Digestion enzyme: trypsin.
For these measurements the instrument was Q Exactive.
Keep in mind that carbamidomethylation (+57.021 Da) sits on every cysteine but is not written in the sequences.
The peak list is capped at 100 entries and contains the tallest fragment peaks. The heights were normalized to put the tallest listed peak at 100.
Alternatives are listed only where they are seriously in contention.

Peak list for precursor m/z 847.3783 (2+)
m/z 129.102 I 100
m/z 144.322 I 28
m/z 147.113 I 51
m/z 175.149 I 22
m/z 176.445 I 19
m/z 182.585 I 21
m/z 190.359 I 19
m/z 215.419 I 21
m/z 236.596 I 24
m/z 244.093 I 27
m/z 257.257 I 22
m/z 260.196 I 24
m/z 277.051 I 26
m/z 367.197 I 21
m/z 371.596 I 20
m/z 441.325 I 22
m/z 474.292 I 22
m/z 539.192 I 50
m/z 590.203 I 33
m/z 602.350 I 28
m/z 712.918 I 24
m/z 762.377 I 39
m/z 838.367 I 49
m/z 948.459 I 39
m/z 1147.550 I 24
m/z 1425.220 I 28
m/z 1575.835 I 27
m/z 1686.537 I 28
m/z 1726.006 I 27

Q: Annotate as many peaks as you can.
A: y1 +K = 147.113 | y2 +L = 260.196 | y4 +DV = 474.292 | y5 +Q = 602.350 | y6 +C = 762.377 | y7 +W = 948.459 | y1-18 = 129.102 | prec-18^2+ = 838.367 | int. WCQD = 590.203

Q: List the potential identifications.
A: QPTCCVWCQDVLK, probability 99%